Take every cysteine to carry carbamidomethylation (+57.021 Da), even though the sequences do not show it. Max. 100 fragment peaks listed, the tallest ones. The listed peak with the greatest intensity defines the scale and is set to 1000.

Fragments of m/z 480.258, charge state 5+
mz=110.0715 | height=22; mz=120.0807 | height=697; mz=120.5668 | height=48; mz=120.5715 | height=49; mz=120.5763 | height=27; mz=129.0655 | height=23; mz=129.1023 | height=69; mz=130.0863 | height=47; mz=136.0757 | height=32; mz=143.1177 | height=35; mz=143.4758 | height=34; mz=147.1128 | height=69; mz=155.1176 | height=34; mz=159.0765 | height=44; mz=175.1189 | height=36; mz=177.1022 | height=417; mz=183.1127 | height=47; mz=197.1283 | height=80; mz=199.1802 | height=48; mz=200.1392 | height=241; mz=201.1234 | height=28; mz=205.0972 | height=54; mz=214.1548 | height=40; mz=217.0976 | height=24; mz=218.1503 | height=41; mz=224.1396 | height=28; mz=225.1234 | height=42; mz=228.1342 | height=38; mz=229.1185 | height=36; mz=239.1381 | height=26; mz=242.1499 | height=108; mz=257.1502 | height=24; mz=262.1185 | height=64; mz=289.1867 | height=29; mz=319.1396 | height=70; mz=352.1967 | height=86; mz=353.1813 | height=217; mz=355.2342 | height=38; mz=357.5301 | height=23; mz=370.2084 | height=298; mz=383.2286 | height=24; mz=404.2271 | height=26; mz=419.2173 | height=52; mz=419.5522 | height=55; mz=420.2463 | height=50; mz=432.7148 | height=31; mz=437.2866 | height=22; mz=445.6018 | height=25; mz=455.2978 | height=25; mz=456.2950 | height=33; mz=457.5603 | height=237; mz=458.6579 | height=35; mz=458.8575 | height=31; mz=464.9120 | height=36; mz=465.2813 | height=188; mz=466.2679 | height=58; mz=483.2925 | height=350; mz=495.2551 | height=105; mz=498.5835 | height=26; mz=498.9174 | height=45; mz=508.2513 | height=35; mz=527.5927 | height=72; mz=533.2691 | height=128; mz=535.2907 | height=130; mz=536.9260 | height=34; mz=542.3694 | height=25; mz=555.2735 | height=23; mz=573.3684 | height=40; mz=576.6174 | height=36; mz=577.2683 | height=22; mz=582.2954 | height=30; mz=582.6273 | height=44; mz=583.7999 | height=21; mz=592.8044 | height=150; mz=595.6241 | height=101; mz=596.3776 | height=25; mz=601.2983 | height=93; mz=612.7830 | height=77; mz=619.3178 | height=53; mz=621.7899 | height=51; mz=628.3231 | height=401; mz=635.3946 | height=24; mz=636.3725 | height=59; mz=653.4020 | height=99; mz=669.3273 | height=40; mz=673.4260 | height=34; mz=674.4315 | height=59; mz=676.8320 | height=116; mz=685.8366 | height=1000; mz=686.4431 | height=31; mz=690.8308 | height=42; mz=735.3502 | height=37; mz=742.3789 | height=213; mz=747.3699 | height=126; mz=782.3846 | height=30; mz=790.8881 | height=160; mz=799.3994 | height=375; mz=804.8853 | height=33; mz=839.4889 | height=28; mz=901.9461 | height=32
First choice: QLQLLGFNIDADTEKREHAAK [0.99]
Calculated monoisotopic mass: 2396.2448 Da | Share of listed intensity explained: 78% | Precursor neutral mass: 2396.254 Da | Order not shown by the fragments: Q1-L2, T13-E14, K15-H18
What each peak is:
147.1128 y1 +K
218.1503 y2 +A
289.1867 y3 +A
839.4889 y7
420.2463 y7++
535.2907 y9++ +TE
592.8044 y10++ +D
628.3231 y11++ +A
419.2173 y11+++
685.8366 y12++ +D
457.5603 y12+++
742.3789 y13++ +I
495.2551 y13+++
799.3994 y14++ +N
533.2691 y14+++
582.2954 y15+++ +F
601.2983 y16+++ +G
242.1499 b2 +QL
370.2084 b3 +Q
483.2925 b4 +L
596.3776 b5 +L
653.4020 b6 +G
129.1023 y1-H2O
130.0863 y1-NH3
200.1392 y2-H2O
201.1234 y2-NH3
583.7999 y10-H2O++
619.3178 y11-H2O++
676.8320 y12-H2O++
790.8881 y14-NH3++
224.1396 b2-H2O
225.1234 b2-NH3
352.1967 b3-H2O
353.1813 b3-NH3
465.2813 b4-H2O
466.2679 b4-NH3
636.3725 b6-NH3
214.1548 a2
455.2978 a4
177.1022 internal GF-CO
205.0972 internal GF
228.1342 internal NI
229.1185 internal ID
262.1185 internal FN
319.1396 internal GFN
355.2342 internal LQL
110.0715 imm(H)
120.0807 imm(F)
419.5522 y11+++ M+1
582.6273 y15+++ M+1

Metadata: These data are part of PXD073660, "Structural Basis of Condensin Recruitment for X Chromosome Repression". The sample material stems from Caenorhabditis elegans. Experimental condition: treatment: BS3 cross-linking; dose: 0.5 mM BS3; extract: in-gel trypsin digest of cross-linked bands. Proteolytic enzyme: trypsin. For these measurements the instrument was Orbitrap Ascend.